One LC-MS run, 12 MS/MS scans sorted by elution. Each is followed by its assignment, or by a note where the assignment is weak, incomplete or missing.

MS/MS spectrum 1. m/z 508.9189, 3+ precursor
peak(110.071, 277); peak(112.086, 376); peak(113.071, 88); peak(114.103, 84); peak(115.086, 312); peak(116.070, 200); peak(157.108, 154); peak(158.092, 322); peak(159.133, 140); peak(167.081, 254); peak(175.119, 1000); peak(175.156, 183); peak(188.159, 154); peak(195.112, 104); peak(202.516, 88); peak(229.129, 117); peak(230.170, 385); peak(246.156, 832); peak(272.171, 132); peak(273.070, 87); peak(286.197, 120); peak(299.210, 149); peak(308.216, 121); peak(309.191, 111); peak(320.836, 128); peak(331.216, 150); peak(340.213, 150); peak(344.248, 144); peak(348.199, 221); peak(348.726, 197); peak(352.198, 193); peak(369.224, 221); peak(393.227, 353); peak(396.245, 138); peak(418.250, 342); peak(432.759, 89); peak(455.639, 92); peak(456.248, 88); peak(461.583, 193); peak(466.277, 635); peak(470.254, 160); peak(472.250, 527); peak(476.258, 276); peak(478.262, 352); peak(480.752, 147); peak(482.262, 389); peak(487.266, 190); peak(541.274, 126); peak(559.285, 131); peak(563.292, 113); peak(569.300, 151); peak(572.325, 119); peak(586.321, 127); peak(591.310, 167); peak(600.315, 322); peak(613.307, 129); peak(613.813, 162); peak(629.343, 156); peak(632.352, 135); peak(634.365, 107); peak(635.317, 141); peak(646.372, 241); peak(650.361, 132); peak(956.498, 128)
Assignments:
175.119  y(1)
246.156  y(2)
472.250  y(4)
331.216  b(1)
418.250  b(2)
572.325  b(4)
629.343  b(5)
393.227  b(6) 2+
157.108  y(1)-H2O
158.092  y(1)-NH3
229.129  y(2)-NH3
541.274  y(5)-H3PO4
478.262  b(8)-H3PO4 2+
591.310  b(10)-H3PO4 2+
476.258  prec-H3PO4 3+
112.086  imm. R-NH3
230.170  cleaved tag
Top hit: (+229.16)-TSPGGRTS(+79.97)PEAR [80%]; else (+229.16)-TSPGGRT(+79.97)SPEAR [20%]
The fragments leave the site open.
Protein's organism: Homo sapiens

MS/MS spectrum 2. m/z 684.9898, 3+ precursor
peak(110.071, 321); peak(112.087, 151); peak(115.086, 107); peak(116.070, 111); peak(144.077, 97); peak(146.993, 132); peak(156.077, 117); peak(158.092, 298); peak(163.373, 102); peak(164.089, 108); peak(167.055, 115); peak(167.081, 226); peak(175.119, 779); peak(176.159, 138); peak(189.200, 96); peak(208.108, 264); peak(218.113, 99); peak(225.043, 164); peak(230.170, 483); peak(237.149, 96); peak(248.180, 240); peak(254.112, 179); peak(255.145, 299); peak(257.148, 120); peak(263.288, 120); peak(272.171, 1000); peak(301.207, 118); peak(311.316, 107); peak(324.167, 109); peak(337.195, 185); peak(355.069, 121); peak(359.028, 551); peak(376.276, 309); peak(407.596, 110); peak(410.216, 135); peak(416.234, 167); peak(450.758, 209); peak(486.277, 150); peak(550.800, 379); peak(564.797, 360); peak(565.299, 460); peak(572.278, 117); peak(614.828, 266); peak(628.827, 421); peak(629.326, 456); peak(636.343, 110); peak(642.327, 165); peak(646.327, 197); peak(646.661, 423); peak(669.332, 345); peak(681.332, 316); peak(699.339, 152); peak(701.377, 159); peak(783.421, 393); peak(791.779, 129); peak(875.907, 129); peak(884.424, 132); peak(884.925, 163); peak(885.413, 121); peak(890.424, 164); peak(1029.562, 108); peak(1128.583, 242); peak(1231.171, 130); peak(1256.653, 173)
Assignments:
175.119  y(1)
272.171  y(2)
301.207  b(1)
416.234  b(2)
701.377  b(4)
1128.583  b(8)
564.797  b(8) 2+
1256.653  b(9)
628.827  b(9) 2+
158.092  y(1)-NH3
255.145  y(2)-NH3
699.339  y(7)-H3PO4
783.421  b(5)-NH3
112.087  imm. R-NH3
230.170  cleaved tag
565.299  b(8) 2+ isotope
629.326  b(9) 2+ isotope
Top hit: (+229.16)-ADREVQAEQPSSSS(+79.97)PR [65%]; else (+229.16)-ADREVQAEQPS(+79.97)SSSPR [10%]; else (+229.16)-ADREVQAEQPSS(+79.97)SSPR [10%]; else (+229.16)-ADREVQAEQPSSS(+79.97)SPR [5%]
The fragments leave the site open.
Protein's organism: Homo sapiens

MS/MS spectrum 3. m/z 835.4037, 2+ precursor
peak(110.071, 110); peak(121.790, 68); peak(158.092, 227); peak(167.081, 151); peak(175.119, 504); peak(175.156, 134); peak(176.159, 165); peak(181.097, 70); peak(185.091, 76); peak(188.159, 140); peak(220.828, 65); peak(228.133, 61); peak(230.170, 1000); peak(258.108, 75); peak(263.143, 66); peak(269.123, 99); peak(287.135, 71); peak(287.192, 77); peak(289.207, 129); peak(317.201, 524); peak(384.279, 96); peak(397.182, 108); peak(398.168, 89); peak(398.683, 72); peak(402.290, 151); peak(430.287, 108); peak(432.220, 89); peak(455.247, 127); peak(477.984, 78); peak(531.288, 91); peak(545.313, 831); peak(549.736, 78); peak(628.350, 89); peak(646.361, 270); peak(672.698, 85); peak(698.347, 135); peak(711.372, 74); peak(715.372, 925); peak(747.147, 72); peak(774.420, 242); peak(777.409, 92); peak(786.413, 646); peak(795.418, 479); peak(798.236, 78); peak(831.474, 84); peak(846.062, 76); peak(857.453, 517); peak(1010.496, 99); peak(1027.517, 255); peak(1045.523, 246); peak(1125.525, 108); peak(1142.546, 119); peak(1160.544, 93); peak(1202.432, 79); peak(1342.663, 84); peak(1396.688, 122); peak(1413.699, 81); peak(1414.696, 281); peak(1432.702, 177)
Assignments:
175.119  y(1)
432.220  y(3)
531.288  y(4)
715.372  y(6)
317.201  b(1)
430.287  b(2)
545.313  b(3)
646.361  b(4)
774.420  b(5)
158.092  y(1)-NH3
287.135  y(2)-NH3
698.347  y(6)-NH3
1027.517  y(9)-H3PO4
1142.546  y(10)-H3PO4
628.350  b(4)-H2O
857.453  b(6)-H3PO4
289.207  a(1)
402.290  a(2)
786.413  prec-H3PO4 2+
167.081  int PS-H2O
185.091  int PS
228.133  int VQ
258.108  int QE
230.170  cleaved tag
Top hit: (+229.16)-SIDTQT(+79.97)PSVQER [99%]
Protein's organism: Homo sapiens

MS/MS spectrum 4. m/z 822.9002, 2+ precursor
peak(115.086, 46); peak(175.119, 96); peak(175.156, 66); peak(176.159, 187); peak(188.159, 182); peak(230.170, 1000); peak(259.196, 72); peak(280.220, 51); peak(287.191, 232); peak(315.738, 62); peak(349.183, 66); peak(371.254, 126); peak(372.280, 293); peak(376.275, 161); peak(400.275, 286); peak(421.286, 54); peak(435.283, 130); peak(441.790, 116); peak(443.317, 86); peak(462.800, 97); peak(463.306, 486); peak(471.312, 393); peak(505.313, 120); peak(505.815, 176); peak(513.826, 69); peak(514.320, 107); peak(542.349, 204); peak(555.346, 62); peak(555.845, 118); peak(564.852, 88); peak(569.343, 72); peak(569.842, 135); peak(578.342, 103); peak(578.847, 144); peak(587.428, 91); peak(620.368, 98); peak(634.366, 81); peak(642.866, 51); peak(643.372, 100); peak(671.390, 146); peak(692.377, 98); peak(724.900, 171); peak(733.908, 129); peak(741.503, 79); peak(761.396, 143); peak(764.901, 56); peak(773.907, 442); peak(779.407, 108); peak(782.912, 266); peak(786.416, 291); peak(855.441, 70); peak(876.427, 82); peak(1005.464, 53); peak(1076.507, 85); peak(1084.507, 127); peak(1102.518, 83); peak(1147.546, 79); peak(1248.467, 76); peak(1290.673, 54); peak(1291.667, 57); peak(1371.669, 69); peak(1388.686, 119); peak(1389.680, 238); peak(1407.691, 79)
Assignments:
376.275  y(1)
463.306  y(2)
692.377  y(5)
287.191  b(1)
400.275  b(2)
471.312  b(3)
542.349  b(4)
671.390  b(5)
786.416  b(6)
761.396  y(6)-H3PO4
876.427  y(7)-H3PO4
1005.464  y(8)-H3PO4
1076.507  y(9)-H3PO4
1147.546  y(10)-H3PO4
855.441  b(7)-H3PO4
1084.507  b(10)-H3PO4
259.196  a(1)
372.280  a(2)
443.317  a(3)
773.907  prec-H3PO4 2+
230.170  cleaved tag
Top hit: (+229.16)-GLAAEDS(+79.97)GGDSK(+229.16) [99%]
Protein's organism: Homo sapiens

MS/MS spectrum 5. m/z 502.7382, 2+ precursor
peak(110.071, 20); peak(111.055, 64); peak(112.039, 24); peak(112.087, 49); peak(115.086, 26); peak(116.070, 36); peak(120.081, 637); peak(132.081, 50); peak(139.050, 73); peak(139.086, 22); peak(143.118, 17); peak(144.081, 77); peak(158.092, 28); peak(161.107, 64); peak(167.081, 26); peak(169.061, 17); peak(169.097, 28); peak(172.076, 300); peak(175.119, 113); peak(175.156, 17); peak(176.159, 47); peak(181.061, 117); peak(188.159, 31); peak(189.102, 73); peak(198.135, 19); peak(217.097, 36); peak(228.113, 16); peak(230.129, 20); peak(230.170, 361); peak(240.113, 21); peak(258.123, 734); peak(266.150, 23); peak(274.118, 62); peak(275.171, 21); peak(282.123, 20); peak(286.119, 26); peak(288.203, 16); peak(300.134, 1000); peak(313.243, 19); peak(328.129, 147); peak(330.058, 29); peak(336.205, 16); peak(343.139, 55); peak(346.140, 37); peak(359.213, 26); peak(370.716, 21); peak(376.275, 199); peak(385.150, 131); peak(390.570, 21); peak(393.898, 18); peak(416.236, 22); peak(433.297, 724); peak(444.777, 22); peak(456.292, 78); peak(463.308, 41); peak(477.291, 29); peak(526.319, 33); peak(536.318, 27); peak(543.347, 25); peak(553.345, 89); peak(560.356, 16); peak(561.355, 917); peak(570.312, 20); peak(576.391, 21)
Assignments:
376.275  y(1)
433.297  y(2)
561.355  y(4)
543.347  y(4)-H2O
346.140  b(3)-H3PO4
120.081  imm. F
230.170  cleaved tag
Top hit: (+42.01)-S(+79.97)SFGAGK(+229.16) [50%]; else (+42.01)-SS(+79.97)FGAGK(+229.16) [40%]
The fragments leave the site open.
Protein's organism: Homo sapiens

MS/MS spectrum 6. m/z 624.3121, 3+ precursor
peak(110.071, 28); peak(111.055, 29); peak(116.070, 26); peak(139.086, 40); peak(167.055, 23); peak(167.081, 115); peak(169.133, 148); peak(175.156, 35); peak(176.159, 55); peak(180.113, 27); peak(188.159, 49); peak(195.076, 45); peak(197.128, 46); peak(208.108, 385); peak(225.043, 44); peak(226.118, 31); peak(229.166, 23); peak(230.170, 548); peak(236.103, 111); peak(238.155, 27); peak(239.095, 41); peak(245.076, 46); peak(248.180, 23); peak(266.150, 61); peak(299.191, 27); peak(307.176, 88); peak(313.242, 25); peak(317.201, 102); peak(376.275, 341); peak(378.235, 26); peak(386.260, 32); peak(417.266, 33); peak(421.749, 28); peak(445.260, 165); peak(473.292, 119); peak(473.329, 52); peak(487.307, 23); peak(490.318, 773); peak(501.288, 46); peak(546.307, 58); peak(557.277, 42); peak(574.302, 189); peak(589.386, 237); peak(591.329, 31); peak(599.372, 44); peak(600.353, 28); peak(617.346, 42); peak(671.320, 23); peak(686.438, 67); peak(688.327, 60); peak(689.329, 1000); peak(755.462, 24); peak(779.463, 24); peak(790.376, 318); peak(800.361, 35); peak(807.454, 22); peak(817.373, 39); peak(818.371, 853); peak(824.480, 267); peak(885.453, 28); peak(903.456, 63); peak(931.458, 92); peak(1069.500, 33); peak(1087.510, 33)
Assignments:
376.275  y(1)
490.318  y(2)
589.386  y(3)
686.438  y(4)
317.201  b(1)
445.260  b(2)
574.302  b(3)
689.329  b(4)
818.371  b(5)
931.458  b(6)
473.292  y(2)-NH3
755.462  y(5)-H3PO4
378.235  y(5)-H3PO4 2+
421.749  y(6)-H3PO4 2+
557.277  b(3)-NH3
671.320  b(4)-H2O
800.361  b(5)-H2O
1087.510  b(8)-H3PO4
417.266  a(2)
546.307  a(3)
790.376  a(5)
903.456  a(6)
169.133  int PV-CO
197.128  int PV
245.076  int ED
230.170  cleaved tag
Top hit: (+229.16)-SQEDEISS(+79.97)PVNK(+229.16) [95%]
Protein's organism: Homo sapiens

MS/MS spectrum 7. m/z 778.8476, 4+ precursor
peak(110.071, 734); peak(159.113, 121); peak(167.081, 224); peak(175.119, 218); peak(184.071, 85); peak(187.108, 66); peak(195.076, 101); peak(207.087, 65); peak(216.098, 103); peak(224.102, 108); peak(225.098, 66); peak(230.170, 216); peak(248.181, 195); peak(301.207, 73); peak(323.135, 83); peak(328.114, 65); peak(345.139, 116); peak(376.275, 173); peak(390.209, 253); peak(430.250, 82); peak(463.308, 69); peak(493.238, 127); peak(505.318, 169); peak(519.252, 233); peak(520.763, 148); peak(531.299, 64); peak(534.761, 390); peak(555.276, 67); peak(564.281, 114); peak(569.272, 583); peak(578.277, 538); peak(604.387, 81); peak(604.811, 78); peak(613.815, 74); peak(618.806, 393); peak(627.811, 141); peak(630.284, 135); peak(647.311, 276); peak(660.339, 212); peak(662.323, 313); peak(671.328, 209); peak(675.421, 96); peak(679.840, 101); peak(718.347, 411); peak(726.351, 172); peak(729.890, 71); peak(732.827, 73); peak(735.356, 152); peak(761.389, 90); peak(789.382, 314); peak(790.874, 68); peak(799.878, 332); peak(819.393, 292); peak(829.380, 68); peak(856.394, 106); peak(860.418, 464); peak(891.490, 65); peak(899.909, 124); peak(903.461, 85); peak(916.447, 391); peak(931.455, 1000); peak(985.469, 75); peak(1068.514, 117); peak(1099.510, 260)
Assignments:
175.119  y(1)
390.209  y(3)
519.252  y(4)
647.311  y(5)
718.347  y(6)
819.393  y(7)
916.447  y(8)
301.207  b(1)
430.250  b(2)
531.299  b(3)
660.339  b(4)
789.382  b(5)
860.418  b(6)
931.455  b(7)
1068.514  b(8)
534.761  b(8) 2+
578.277  b(9) 2+
627.811  b(10) 2+
671.328  b(11) 2+
735.356  b(12) 2+
799.878  b(13) 2+
630.284  y(5)-NH3
985.469  y(9)-H3PO4
493.238  y(9)-H3PO4 2+
1099.510  y(10)-H3PO4
569.272  b(9)-H2O 2+
618.806  b(10)-H2O 2+
662.323  b(11)-H2O 2+
726.351  b(12)-H2O 2+
790.874  b(13)-H2O 2+
856.394  b(14)-H2O 2+
899.909  b(15)-H2O 2+
761.389  a(5)
903.461  a(7)
159.113  int SV-CO
187.108  int SV
207.087  int HS-H2O
216.098  int SQ
225.098  int HS
345.139  int SQE
110.071  imm. H
230.170  cleaved tag
Top hit: (+229.16)-AETEEAAHSVSQEMSVNS(+79.97)PTAQESQR [99%]
Protein's organism: Homo sapiens

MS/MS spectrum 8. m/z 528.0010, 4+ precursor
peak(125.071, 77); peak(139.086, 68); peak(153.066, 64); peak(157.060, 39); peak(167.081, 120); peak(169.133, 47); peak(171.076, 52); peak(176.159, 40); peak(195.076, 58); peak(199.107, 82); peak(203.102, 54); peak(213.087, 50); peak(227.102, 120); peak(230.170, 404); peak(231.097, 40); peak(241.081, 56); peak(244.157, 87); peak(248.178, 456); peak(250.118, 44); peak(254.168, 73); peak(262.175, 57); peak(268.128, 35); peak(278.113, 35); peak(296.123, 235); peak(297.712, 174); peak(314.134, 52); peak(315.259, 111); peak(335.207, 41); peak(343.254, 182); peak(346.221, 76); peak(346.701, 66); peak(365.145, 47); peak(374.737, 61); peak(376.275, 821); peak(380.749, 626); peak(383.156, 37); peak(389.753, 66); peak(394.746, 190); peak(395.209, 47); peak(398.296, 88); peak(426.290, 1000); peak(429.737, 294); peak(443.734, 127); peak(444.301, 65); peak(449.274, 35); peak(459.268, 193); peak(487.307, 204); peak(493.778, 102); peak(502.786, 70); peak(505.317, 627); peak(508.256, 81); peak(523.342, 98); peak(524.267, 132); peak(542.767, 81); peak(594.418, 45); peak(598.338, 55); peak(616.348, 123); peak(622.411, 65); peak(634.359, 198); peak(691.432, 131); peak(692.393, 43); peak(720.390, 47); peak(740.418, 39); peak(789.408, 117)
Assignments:
376.275  y(1)
505.317  y(2)
634.359  y(3)
343.254  b(1)
524.267  b(2)
720.390  b(4)
487.307  y(2)-H2O
244.157  y(2)-H2O 2+
616.348  y(3)-H2O
426.290  b(2)-H3PO4
523.342  b(3)-H3PO4
622.411  b(4)-H3PO4
789.408  b(5)-H3PO4
315.259  a(1)
692.393  a(4)
199.107  int PE-CO
203.102  int TE-CO
213.087  int TE-H2O
227.102  int PE
231.097  int TE
296.123  int PES-H2O
314.134  int PES
230.170  cleaved tag
Top hit: (+229.16)-LT(+79.97)PVS(+79.97)PESSSTEEK(+229.16) [99%]
Protein's organism: Homo sapiens

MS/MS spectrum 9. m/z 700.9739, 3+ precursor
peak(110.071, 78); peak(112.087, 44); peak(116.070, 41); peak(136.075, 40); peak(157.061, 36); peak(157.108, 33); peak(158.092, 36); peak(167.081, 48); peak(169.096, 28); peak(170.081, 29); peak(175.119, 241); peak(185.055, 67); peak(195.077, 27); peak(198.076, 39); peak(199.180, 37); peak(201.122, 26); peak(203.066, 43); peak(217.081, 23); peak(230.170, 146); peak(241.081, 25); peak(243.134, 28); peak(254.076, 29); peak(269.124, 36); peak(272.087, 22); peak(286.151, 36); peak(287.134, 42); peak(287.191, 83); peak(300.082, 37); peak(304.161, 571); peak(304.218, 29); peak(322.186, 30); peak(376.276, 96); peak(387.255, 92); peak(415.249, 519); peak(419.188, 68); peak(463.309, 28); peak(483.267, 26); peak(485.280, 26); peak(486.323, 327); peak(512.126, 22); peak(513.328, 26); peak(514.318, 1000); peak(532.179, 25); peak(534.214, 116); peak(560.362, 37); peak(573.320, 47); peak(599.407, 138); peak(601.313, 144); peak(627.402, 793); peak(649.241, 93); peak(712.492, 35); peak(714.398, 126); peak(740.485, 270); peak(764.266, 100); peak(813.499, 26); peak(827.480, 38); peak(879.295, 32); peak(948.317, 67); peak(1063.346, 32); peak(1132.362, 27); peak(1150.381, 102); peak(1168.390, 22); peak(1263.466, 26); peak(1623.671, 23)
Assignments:
175.119  y(1)
304.161  y(2)
419.188  y(3)
534.214  y(4)
649.241  y(5)
764.266  y(6)
879.295  y(7)
287.191  b(1)
415.249  b(2)
514.318  b(3)
627.402  b(4)
740.485  b(5)
157.108  y(1)-H2O
158.092  y(1)-NH3
286.151  y(2)-H2O
287.134  y(2)-NH3
948.317  y(8)-H3PO4
1063.346  y(9)-H3PO4
532.179  y(9)-H3PO4 2+
1150.381  y(10)-H3PO4
1263.466  y(11)-H3PO4
387.255  a(2)
486.323  a(3)
599.407  a(4)
712.492  a(5)
185.055  int SD-H2O
201.122  int IS
203.066  int SD
112.087  imm. R-NH3
230.170  cleaved tag
Top hit: (+229.16)-GQVIIISDS(+79.97)DDDDDER [85%]; else other [15%]
Protein's organism: Homo sapiens

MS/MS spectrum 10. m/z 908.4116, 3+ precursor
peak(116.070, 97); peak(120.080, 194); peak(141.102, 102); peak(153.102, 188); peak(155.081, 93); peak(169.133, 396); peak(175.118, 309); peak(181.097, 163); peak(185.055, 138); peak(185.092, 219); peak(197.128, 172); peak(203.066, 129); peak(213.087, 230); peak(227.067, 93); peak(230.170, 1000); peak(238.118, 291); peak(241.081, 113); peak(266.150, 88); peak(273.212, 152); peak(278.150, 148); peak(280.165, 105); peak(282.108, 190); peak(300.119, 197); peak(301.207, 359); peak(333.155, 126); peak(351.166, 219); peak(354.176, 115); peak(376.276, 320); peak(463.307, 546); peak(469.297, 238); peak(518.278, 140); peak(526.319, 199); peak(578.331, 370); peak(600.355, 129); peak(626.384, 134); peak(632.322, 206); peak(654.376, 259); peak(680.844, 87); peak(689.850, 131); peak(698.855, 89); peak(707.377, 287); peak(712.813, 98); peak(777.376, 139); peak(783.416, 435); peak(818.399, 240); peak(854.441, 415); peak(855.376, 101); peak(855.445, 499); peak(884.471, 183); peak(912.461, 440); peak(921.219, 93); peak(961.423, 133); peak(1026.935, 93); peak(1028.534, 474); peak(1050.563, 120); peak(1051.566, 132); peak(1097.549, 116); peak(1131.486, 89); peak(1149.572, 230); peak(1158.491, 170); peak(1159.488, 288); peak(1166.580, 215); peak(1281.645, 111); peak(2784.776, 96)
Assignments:
175.118  y(1)
266.150  y(4) 2+
818.399  y(7)
1028.534  y(9)
301.207  b(1)
469.297  b(3)
526.319  b(4)
654.376  b(5)
783.416  b(6)
912.461  b(7)
1097.549  y(10)-H3PO4
1281.645  y(12)-H3PO4
689.850  y(13)-H3PO4 2+
1149.572  b(10)-H3PO4
273.212  a(1)
626.384  a(5)
884.471  a(7)
354.176  int PAGQ
230.170  cleaved tag
Top hit: (+229.16)-APAGQEEPGT(+79.97)PPSS(+79.97)PLSAEQLDR [90%]; else (+229.16)-APAGQEEPGT(+79.97)PPS(+79.97)SPLSAEQLDR [5%]
The fragments leave the site open.
Protein's organism: Homo sapiens

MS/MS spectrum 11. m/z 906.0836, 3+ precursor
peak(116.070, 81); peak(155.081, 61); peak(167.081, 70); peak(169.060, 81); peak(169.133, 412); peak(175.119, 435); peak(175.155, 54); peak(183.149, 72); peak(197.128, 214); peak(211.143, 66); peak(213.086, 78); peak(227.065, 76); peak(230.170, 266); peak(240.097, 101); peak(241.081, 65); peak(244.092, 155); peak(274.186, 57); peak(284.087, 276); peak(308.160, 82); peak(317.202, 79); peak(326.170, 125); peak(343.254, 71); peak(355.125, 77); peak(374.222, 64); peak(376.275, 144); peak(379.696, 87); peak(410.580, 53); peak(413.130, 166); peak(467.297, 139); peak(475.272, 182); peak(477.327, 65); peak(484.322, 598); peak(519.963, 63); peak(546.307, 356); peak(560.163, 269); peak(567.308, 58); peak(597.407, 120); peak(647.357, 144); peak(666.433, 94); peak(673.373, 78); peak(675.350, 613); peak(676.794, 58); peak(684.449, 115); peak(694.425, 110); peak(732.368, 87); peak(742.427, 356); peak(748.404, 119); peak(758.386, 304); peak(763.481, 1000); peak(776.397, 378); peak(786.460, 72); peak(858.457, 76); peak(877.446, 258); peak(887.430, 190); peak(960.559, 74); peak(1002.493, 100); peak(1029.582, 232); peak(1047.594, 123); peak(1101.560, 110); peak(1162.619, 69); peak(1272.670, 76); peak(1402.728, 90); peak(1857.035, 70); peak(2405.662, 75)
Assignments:
175.119  y(1)
274.186  y(2)
484.322  y(4)
597.407  y(5)
317.202  b(1)
374.222  b(2)
475.272  b(3)
546.307  b(4)
675.350  b(5)
776.397  b(6)
1002.493  b(8)
1101.560  b(9)
467.297  y(4)-NH3
666.433  y(6)-H3PO4
763.481  y(7)-H3PO4
758.386  b(6)-H2O
887.430  b(7)-H2O
647.357  a(5)
748.404  a(6)
169.133  int PV-CO
183.149  int LP-CO
197.128  int PV
211.143  int LP
244.092  int QD
308.160  int EPV-H2O
326.170  int EPV
230.170  cleaved tag
Top hit: (+229.16)-SGTAETEPVEQDS(+79.97)SQPS(+79.97)LPLVR [65%]; else (+229.16)-SGTAETEPVEQDSS(+79.97)QPS(+79.97)LPLVR [35%]
The fragments leave the site open.
Protein's organism: Homo sapiens

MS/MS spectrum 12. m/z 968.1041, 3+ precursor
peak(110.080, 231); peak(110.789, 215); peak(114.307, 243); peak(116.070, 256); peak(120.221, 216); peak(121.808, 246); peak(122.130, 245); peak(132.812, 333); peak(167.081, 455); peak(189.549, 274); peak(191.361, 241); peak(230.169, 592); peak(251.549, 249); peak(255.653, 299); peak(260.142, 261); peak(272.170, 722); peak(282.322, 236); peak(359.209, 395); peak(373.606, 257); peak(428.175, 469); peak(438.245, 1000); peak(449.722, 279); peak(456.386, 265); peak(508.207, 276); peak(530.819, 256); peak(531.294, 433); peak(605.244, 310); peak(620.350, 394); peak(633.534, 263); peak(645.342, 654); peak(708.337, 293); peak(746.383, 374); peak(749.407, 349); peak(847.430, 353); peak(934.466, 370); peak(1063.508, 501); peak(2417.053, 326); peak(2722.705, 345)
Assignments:
272.170  y(2)
359.209  b(1)
531.294  b(3)
645.342  b(4)
746.383  b(5)
847.430  b(6)
934.466  b(7)
1063.508  b(8)
438.245  y(4)-H3PO4
605.244  y(5)-H3PO4
428.175  int PSQD
230.169  cleaved tag
Top hit: (+229.16)-EATNTTSEPSAPSQDLLDLS(+79.97)PS(+79.97)PR [90%]
Protein's organism: Homo sapiens

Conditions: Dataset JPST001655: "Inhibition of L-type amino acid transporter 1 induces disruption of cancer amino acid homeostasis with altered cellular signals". The sample originates from Homo sapiens. The sample: material: biliary tract cancer cells; strain: KKU-100; time: 30 min; extract: Fe(III)-IMAC phosphopeptide enrichment. Protease for the digest: trypsin. The instrument was Q Exactive.